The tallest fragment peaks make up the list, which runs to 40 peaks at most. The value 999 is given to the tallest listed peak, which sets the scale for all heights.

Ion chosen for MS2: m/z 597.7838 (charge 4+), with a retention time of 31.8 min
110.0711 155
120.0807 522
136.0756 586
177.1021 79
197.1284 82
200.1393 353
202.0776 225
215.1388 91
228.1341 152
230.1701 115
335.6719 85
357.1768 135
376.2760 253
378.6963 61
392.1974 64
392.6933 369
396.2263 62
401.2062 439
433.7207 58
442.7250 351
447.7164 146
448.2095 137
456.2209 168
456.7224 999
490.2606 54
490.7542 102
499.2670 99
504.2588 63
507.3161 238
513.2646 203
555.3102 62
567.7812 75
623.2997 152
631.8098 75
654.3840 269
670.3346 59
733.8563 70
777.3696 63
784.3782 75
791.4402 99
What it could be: {"NIEIDSYSGFQDNNHFMK(+229.16)": "99%"}
Formula: C102[13C]4H155N26[15N]O34S
Theoretical neutral mass: 2387.1055 Da
Precursor mass error: +0.2 ppm
Observed mass: 2387.106 Da
Fragment annotation:
110.0711 155 immonium H
120.0807 522 immonium F
136.0756 586 immonium Y
177.1021 79 none
197.1284 82 none
200.1393 353 a2
202.0776 225 none
215.1388 91 none
228.1341 152 b2
230.1701 115 whole tag
335.6719 85 none
357.1768 135 b3
376.2760 253 y1
378.6963 61 none
392.1974 64 none
392.6933 369 none
396.2263 62 y4(2+)
401.2062 439 none
433.7207 58 none
442.7250 351 none
447.7164 146 none
448.2095 137 none
456.2209 168 none
456.7224 999 none
490.2606 54 none
490.7542 102 none
499.2670 99 none
504.2588 63 none
507.3161 238 y2
513.2646 203 none
555.3102 62 none
567.7812 75 y7(2+)
623.2997 152 y8-NH3(2+)
631.8098 75 y8(2+)
654.3840 269 y3
670.3346 59 none
733.8563 70 y10(2+)
777.3696 63 y11(2+)
784.3782 75 none
791.4402 99 y4

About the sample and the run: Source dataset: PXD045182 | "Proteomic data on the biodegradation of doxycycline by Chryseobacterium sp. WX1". This one is from Chryseobacterium sp. P567. Conditions of this sample: strain: WX1; material: cells; time: 24 h; medium: doxycycline degradation medium. Proteins were cut into peptides with trypsin. The fragmentation method was HCD, and the measurements were made on Orbitrap Exploris 480.